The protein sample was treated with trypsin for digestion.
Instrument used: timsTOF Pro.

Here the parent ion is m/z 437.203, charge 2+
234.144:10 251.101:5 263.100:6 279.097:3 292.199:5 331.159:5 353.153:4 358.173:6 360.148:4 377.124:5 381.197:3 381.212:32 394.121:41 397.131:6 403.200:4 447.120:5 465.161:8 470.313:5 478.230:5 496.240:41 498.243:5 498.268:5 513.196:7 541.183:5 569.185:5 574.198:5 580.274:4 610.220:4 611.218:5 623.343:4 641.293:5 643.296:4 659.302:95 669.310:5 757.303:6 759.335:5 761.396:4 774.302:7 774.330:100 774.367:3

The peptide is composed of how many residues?
Residues: 7.

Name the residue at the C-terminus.
Lysine, written K.

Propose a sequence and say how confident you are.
{"VDYDFSK": 0.99}

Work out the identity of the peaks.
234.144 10 y2
251.101 5 int(DY-CO)
263.100 6 int(DF)
279.097 3 int(DY)
292.199 5 unassigned
331.159 5 unassigned
353.153 4 unassigned
358.173 6 unassigned
360.148 4 unassigned
377.124 5 unassigned
381.197 3 unassigned
381.212 32 y3
394.121 41 int(DYD)
397.131 6 unassigned
403.200 4 unassigned
447.120 5 unassigned
465.161 8 unassigned
470.313 5 unassigned
478.230 5 y4-H2O
496.240 41 y4
498.243 5 unassigned
498.268 5 unassigned
513.196 7 int(YDFS)
541.183 5 unassigned
569.185 5 unassigned
574.198 5 unassigned
580.274 4 unassigned
610.220 4 unassigned
611.218 5 unassigned
623.343 4 unassigned
641.293 5 y5-H2O
643.296 4 unassigned
659.302 95 y5
669.310 5 unassigned
757.303 6 y6-NH3
759.335 5 unassigned
761.396 4 unassigned
774.302 7 unassigned
774.330 100 y6
774.367 3 unassigned

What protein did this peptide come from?
Quinol:cytochrome c oxidoreductase iron-sulfur protein (SAMN05444388_101280, A0A1M5G6W1), residues 235 to 241; it is shared, with other genes numbering 1.

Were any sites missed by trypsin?
No, none.

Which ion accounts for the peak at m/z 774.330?
m/z 774.330 corresponds to y6, i.e. the last 6 residues (DYDFSK), charge 1+.

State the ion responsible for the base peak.
The ion y6 accounts for m/z 774.330: the last 6 residues (DYDFSK), charge 1+.